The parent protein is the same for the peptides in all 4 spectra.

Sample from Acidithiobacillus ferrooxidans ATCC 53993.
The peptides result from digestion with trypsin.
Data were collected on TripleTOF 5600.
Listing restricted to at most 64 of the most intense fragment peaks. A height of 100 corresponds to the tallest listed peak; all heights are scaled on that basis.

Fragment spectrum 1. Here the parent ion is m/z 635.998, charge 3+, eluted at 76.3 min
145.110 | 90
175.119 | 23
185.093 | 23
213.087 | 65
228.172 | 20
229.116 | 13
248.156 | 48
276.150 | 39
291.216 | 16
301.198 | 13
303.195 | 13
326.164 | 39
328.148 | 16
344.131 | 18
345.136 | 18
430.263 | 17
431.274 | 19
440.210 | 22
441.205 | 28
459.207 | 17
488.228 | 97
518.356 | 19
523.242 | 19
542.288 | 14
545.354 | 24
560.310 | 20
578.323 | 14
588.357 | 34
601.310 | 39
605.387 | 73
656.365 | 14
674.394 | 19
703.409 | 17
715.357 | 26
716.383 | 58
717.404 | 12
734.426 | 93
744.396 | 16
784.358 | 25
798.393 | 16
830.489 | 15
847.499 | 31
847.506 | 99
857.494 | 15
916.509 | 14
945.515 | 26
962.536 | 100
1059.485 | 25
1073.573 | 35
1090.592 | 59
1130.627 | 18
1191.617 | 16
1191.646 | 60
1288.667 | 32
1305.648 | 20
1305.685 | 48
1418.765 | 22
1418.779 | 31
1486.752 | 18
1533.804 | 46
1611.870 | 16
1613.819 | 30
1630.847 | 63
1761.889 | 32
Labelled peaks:
175.119	y_1 +R
518.356	y_3 +AK(+144.10)
605.387	y_4 +S
303.195	y_4^2+
734.426	y_5 +E
847.506	y_6 +I
962.536	y_7 +D
1090.592	y_8 +Q
1191.646	y_9 +T
1305.685	y_10 +N
1418.765	y_11 +L
1533.804	y_12 +D
1630.847	y_13 +P
276.150	b_1 +(+144.10)-M
488.228	b_3 +PD
601.310	b_4 +L
715.357	b_5 +N
1059.485	b_8 +TQD
588.357	y_4-NH3
717.404	y_5-NH3
830.489	y_6-NH3
945.515	y_7-NH3
1073.573	y_8-NH3
1288.667	y_10-NH3
1613.819	y_13-NH3
798.393	b_6-H2O
248.156	a_1
185.093	int. PD-CO
213.087	int. PD
229.116	int. DL
431.274	int. SAK(+144.10)
440.210	int. PDLN
560.310	int. ESAK(+144.10)
145.110	intact tag
First choice: (+144.10)-MPDLNTQDIESAK(+144.10)R (0.99)

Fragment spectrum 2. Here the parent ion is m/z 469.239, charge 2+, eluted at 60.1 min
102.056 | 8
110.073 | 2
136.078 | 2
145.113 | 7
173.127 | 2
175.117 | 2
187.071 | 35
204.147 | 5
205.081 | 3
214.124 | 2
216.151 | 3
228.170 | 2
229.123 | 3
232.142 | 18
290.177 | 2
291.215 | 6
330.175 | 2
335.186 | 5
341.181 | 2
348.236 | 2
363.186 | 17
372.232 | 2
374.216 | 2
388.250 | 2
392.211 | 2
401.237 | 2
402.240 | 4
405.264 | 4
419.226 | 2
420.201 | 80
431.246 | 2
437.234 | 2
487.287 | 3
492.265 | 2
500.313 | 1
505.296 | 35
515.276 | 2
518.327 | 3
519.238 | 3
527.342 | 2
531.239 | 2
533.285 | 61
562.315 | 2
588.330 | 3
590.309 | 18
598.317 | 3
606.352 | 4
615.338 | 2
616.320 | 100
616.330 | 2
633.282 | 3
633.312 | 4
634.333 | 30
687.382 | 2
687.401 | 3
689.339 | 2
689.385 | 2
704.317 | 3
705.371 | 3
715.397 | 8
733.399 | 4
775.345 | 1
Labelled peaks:
205.081	y_2 +EG
232.142	b_1 +(+144.10)-S
363.186	b_2 +M
420.201	b_3 +G
533.285	b_4 +L
634.333	b_5 +T
733.399	b_6 +V
187.071	y_2-H2O
515.276	b_4-H2O
616.320	b_5-H2O
715.397	b_6-H2O
204.147	a_1
335.186	a_2
392.211	a_3
102.056	immonium E
First choice: (+144.10)-SMGLTVEG (0.99)

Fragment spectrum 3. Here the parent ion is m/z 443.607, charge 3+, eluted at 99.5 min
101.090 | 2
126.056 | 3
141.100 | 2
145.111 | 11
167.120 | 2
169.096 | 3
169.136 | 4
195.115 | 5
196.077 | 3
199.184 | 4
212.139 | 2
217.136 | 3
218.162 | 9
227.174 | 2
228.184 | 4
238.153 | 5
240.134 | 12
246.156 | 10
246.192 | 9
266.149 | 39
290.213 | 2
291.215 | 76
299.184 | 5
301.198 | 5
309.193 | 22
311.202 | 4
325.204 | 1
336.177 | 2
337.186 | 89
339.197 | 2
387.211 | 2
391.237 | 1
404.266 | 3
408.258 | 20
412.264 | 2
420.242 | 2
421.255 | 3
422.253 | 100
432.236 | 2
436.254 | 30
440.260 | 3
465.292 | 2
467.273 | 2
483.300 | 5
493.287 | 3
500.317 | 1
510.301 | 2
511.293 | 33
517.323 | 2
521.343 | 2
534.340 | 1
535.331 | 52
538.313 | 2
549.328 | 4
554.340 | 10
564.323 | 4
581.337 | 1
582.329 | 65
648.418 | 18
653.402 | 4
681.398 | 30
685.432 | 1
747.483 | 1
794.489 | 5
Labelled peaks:
291.215	y_1 +K(+144.10)
422.253	y_2 +M
535.331	y_3 +L
648.418	y_4 +L
747.483	y_5 +V
246.156	b_1 +(+144.10)-T
440.260	b_3 +PP
511.293	b_4 +A
582.329	b_5 +A
681.398	b_6 +V
794.489	b_7 +L
517.323	y_3-H2O
325.204	b_2-H2O
493.287	b_4-H2O
564.323	b_5-H2O
218.162	a_1
412.264	a_3
483.300	a_4
554.340	a_5
653.402	a_6
141.100	int. PA-CO
169.096	int. PA
227.174	int. LL
240.134	int. PAA
266.149	int. PPA
337.186	int. PPAA
339.197	int. PAAV
436.254	int. PPAAV
First choice: (+144.10)-TPPAAVLLMK(+144.10) (0.99)

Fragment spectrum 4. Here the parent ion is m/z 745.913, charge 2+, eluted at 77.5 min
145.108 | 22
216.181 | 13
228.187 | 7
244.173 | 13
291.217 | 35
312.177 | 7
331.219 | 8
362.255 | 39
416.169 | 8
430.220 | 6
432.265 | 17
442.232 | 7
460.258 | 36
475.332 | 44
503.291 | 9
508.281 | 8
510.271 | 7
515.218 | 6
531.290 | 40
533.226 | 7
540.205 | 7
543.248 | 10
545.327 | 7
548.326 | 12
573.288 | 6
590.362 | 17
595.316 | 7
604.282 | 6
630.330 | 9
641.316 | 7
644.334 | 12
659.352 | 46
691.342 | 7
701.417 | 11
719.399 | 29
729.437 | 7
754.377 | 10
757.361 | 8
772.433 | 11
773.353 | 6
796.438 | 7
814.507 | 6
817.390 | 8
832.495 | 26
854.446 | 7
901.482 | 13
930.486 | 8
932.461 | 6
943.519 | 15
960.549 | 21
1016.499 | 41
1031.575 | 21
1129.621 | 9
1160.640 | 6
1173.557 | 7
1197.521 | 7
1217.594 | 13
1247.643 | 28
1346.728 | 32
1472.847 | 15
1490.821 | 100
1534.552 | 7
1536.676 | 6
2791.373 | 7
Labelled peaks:
291.217	y_1 +K(+144.10)
362.255	y_2 +A
475.332	y_3 +I
590.362	y_4 +D
719.399	y_5 +E
832.495	y_6 +I
960.549	y_7 +Q
1031.575	y_8 +A
1160.640	y_9 +E
1247.643	y_10 +S
244.173	b_1 +(+144.10)-V
460.258	b_3 +SE
531.290	b_4 +A
659.352	b_5 +Q
772.433	b_6 +I
901.482	b_7 +E
1016.499	b_8 +D
943.519	y_7-NH3
216.181	a_1
432.265	a_3
503.291	a_4
442.232	int. EAQI
First choice: (+144.10)-VSEAQIEDIAK(+144.10) (0.99)

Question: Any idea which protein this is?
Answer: Large ribosomal subunit protein uL11 (rplK, B5ELW8).

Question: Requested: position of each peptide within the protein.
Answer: TPPAAVLLMK (73-82), VSEAQIEDIAK (101-111), MPDLNTQDIESAKR (114-127), SMGLTVEG (135-142).

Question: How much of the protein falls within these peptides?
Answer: Covered: 43 of 142 residues = 30%.